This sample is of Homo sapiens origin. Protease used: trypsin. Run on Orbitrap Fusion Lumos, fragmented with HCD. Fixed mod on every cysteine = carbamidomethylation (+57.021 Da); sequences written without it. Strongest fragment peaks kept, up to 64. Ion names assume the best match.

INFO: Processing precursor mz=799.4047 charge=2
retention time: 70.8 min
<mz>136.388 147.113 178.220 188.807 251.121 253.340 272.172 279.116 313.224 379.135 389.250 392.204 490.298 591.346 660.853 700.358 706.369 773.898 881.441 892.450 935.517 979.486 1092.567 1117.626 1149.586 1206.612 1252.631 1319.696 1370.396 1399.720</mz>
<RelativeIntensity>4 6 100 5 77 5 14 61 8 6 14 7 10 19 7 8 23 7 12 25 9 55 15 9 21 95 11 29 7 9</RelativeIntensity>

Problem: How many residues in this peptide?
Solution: Length: 13 residues.

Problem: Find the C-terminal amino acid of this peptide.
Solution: The residue is lysine (K).

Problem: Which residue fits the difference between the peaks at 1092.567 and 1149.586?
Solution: Peak-to-peak difference 57.019; matches glycine (G), residue mass 57.021.

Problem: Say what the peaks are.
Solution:
147.113  y1 +K
389.250  y2 +K[GG]
490.298  y3 +T
591.346  y4 +T
979.486  y7 +SWD
1092.567  y8 +L
1149.586  y9 +G
1206.612  y10 +G
1319.696  y11 +I
279.116  b2 +MF
392.204  b3 +I
251.121  a2

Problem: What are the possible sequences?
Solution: MFIGGLSWDTTK[GG]K
Confidence in the match: firm

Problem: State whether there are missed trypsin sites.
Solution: No site was missed.